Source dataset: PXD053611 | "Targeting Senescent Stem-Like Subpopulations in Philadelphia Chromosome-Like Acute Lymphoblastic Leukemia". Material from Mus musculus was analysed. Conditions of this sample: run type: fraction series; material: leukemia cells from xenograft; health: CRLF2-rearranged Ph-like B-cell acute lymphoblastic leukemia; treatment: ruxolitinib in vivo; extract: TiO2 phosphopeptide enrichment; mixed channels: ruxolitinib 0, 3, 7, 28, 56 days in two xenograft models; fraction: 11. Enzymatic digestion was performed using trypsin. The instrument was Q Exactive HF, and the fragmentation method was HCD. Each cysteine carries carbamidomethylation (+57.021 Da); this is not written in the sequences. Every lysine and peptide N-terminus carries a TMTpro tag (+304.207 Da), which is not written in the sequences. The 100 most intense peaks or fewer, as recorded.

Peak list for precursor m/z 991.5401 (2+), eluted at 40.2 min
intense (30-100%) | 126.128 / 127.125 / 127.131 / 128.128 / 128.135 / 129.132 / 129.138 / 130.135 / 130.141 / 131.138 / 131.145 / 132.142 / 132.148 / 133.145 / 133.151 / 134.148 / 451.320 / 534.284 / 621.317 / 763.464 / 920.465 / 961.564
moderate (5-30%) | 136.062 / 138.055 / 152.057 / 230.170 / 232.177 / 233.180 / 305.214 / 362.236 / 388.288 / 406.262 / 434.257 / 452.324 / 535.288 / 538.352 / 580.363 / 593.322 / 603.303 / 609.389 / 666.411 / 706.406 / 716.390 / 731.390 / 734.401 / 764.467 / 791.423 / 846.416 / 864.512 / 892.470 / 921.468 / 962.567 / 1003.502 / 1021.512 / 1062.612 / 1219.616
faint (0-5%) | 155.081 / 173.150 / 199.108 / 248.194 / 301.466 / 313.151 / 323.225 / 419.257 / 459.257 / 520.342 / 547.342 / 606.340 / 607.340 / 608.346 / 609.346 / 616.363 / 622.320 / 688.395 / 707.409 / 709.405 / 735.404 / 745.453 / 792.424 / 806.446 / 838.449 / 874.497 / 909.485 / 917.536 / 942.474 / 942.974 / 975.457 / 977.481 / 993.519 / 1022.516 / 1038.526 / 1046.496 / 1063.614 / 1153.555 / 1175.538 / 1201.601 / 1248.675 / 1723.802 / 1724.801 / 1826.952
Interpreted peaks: 126.13 reporter, 127.13 reporter, 127.13 reporter, 128.13 reporter, 128.14 reporter, 129.13 reporter, 129.14 reporter, 130.14 reporter, 130.14 reporter, 131.14 reporter, 131.15 reporter, 132.14 reporter, 132.15 reporter, 133.15 reporter, 133.15 reporter, 134.15 reporter, 155.08 int PG, 199.11 int TP, 305.21 whole tag, 313.15 int PGAS, 362.24 b1, 419.26 b2, 451.32 y1, 452.32 y1 isotope, 520.34 y2-H2O, 534.28 b3, 535.29 b3 isotope, 538.35 y2, 593.32 a4, 603.30 b4-H2O, 609.39 y3, 621.32 b4, 622.32 b4 isotope, 666.41 y4, 706.41 a5, 707.41 a5 isotope, 716.39 b5-H2O, 734.40 b5, 735.40 b5 isotope, 745.45 y5-H2O, 763.46 y5, 764.47 y5 isotope, 791.42 b6, 792.42 b6 isotope, 864.51 y6, 892.47 a7, 920.47 b7, 921.47 b7 isotope, 961.56 y7, 962.57 y7 isotope, 993.52 a8, 1003.50 b8-H2O, 1021.51 b8, 1022.52 b8 isotope, 1062.61 y8, 1063.61 y8 isotope, 1201.60 b10-H2O, 1219.62 b10, 1248.68 y10
Proposed sequence: GGDSIGETPTPGASK
Confidence: 0.99
PTMs: only the fixed ones
Calculated monoisotopic mass: 1981.0613 Da
Share of listed intensity explained: 88%
Backbone bonds with an ion: 14 of 14
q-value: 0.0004
Protein match: Splicing factor 3B subunit 1 (Sf3b1, Q99NB9)
Species: Mus musculus